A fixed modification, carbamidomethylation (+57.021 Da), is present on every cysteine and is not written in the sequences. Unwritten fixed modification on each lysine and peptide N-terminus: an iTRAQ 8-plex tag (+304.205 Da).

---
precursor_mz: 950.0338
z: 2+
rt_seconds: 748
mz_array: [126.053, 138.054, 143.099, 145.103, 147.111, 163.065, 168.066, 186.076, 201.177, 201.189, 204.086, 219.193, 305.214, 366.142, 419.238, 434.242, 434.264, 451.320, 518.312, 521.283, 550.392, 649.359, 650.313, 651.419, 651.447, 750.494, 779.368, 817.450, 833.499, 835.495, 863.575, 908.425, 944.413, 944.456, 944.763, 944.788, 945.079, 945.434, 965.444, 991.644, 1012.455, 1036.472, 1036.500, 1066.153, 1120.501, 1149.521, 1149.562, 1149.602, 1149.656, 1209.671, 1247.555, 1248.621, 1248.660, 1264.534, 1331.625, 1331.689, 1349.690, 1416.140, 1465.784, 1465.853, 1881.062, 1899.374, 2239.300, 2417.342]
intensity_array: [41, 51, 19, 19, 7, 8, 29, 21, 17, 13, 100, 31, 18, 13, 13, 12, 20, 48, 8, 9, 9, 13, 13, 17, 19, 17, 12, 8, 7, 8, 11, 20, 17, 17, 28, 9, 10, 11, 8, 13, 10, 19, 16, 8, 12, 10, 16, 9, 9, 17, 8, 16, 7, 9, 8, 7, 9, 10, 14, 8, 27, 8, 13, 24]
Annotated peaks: 451.320 = y1, 550.392 = y2, 651.447 = y3, 750.494 = y4, 863.575 = y5, 991.644 = y7, 1465.784 = y11, 521.283 = b2, 779.368 = b4, 908.425 = b5, 965.444 = b6, 1036.472 = b7, 1149.562 = b8, 1248.621 = b9, 1349.690 = b10, 1331.689 = b10-H2O, 305.214 = whole tag
First choice: ESEEEGAIVTVK
Conf.: 99%
Modified residues: only the fixed ones
Calculated monoisotopic mass: 1898.0458 Da
Error: +3.8 ppm
Explained intensity: 25%
Cleavages seen: 10 of 11
Specificity: one end was not made by the enzyme

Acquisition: The sample was obtained from Arachis hypogaea. The peptides come from proteins digested with trypsin. Measurements were performed with TripleTOF 5600 as the instrument.